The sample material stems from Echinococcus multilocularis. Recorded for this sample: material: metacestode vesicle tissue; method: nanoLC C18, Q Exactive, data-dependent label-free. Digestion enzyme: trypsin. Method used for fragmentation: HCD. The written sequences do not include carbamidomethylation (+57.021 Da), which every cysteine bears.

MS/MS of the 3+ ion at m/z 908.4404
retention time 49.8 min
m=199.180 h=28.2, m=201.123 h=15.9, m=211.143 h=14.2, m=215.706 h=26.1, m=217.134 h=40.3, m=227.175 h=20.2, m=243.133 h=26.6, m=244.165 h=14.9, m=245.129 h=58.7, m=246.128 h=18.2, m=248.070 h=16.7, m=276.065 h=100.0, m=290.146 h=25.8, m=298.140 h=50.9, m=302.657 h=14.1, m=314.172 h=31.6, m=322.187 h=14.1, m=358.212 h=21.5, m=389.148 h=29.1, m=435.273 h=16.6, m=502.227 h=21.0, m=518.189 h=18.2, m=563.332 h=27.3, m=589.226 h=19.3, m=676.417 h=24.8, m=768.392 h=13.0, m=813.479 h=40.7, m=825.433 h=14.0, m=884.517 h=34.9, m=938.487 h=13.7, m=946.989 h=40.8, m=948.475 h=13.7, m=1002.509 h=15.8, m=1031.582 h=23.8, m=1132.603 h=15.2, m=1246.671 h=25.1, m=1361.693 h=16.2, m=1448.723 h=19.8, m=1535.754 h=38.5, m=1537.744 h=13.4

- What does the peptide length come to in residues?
  It has 23 residues.

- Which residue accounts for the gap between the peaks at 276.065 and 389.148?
  The residue matching the gap of 113.083 is leucine or isoleucine (L/I), residue mass 113.084.

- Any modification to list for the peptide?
  No, nothing to report.

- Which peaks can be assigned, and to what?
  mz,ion
201.123,LS internal
217.134,PF-CO internal
243.133,LE internal
245.129,PF internal
248.070,a(2)
276.065,b(2)
314.172,LEA internal
322.187,y(2)
358.212,PFL internal
389.148,b(3)
435.273,y(3)
518.189,b(4)
563.332,y(4)
589.226,b(5)
676.417,y(5)
768.392,y(13)^2
813.479,y(6)
884.517,y(7)
938.487,y(16)-NH3^2
946.989,y(16)^2
1002.509,y(17)-H2O^2
1031.582,y(8)
1246.671,y(10)
1361.693,y(11)
1448.723,y(12)
1535.754,y(13)

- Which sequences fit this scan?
  DCLEALEPFLSSDNTFAHLQLFR
Confidence: high

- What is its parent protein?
  Vacuolar protein sorting-associated protein 51 homolog (EmuJ_000700220, A0A068Y4R1), residues 471 to 493.

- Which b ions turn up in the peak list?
  b2, b3, b4 and b5.